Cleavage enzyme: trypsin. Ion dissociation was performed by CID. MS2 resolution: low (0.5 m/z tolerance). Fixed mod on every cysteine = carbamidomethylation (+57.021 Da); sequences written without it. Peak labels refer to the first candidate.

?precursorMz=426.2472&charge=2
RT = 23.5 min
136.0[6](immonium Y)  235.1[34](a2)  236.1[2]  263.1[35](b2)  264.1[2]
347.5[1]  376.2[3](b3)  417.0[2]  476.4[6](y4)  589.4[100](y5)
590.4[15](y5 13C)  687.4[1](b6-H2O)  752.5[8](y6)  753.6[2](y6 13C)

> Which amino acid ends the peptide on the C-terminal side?
K = lysine.

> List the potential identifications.
VYLELSK
P(correct): 98%

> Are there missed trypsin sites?
No missed sites.

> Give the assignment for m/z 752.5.
At m/z 752.5 the ion is y6, which denotes the last 6 residues (YLELSK), charge 1+.

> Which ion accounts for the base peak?
The identity of the m/z 589.4 peak is y5: the last 5 residues (LELSK), charge 1+.